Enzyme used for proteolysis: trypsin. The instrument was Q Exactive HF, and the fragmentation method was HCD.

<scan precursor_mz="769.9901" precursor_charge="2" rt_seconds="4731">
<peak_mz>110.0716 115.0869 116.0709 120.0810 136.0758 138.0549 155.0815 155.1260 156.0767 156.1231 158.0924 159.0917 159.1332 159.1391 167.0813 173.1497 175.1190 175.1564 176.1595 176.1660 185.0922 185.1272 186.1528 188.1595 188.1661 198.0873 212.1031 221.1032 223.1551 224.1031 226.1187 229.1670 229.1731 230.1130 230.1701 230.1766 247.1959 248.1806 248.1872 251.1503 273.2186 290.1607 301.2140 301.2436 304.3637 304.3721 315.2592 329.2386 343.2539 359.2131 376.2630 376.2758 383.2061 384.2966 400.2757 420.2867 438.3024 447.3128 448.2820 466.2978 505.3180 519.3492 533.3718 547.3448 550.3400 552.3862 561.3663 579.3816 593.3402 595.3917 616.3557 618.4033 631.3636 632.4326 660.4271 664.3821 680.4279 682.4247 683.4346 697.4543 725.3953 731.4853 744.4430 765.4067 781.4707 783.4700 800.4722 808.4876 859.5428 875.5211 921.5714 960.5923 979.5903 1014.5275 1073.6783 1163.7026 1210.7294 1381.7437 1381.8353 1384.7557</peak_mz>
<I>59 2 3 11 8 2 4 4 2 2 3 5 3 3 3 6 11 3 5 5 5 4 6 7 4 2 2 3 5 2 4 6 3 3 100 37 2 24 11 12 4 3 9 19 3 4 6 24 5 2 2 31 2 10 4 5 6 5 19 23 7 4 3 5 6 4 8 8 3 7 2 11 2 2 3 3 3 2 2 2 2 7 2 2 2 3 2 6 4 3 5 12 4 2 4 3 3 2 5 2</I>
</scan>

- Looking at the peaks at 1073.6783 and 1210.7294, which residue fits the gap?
  Observed 137.0511, residue mass 137.0589, matched to histidine (H).

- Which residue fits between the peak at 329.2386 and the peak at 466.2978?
  Subtraction gives 137.0592, which matches the residue mass of histidine (H) (137.0589).

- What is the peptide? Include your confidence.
  - [+229.1629]-VHLTQLLEK[+229.1629] (high, 99%)

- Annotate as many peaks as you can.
  110.07 -> imm(H) | 230.17 -> intact tag | 301.24 -> a1 | 329.24 -> b1 | 376.28 -> y1 | 438.30 -> a2 | 448.28 -> b2-18 | 466.30 -> b2 | 505.32 -> y2 | 561.37 -> b3-18 | 579.38 -> b3 | 618.40 -> y3 | 680.43 -> b4 | 731.49 -> y4 | 808.49 -> b5 | 859.54 -> y5 | 921.57 -> b6 | 960.59 -> y6 | 1073.68 -> y7 | 1163.70 -> b8 | 1210.73 -> y8

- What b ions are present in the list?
  b1, b2, b3, b4, b5, b6 and b8.

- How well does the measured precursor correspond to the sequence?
  The error is +3.8 ppm, given a calculated m/z of 769.9872.

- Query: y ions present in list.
  y1, y2, y3, y4, y5, y6, y7 and y8.

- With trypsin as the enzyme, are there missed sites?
  Zero.